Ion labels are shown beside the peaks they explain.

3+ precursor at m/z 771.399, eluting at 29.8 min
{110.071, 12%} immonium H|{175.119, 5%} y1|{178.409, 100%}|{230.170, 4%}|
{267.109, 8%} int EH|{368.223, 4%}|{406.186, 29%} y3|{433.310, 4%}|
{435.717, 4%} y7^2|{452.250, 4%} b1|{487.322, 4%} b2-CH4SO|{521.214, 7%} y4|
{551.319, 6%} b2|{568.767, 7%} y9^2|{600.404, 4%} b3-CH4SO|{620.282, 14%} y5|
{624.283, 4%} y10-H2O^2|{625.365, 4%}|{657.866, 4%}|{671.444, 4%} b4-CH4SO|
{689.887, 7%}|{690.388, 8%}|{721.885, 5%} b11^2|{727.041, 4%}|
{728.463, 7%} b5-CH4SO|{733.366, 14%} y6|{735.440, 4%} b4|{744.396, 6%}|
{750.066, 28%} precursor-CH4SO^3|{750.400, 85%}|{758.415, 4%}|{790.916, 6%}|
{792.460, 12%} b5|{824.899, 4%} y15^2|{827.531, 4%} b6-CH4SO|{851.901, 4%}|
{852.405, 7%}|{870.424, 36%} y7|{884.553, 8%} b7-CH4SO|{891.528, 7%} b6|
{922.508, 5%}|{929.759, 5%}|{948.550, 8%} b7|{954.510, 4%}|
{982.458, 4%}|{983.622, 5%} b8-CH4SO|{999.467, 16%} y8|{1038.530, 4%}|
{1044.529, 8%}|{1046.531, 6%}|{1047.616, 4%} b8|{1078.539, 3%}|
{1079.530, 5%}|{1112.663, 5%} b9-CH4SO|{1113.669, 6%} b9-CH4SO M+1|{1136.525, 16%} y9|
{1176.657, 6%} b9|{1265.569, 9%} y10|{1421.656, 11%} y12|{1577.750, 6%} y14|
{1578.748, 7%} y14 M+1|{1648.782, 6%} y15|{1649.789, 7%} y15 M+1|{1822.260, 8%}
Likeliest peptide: [+304.2071]-M[+15.9949]VLAGVGVEHEHLVDC[+57.0215]AR
Conf.: 99%
Modifications: a TMTpro tag on the N-terminus, oxidation on M1 and carbamidomethylation on C16
Share of listed intensity explained: 54%
Bonds covered: 16 of 17
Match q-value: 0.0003
Source protein: Mitochondrial-processing peptidase subunit alpha (PMPCA, Q10713)
Position in protein: 251-268
Species: Homo sapiens
Measured neutral mass: 2311.175 Da

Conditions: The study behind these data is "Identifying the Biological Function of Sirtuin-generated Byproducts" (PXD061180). Sample source (organism): Homo sapiens. Sample details: strain: HCT116; material: cell lysate; extract: soluble fraction after 48-58 °C heat gradient; multiplexed treatments: water control, O-acetyl-ADP-ribose, ADP-ribose, nicotinamide, NAD, AMP (1 mM each). Protein cleavage by trypsin. The measurements used Orbitrap Fusion Lumos as the mass spectrometer and HCD for fragmentation.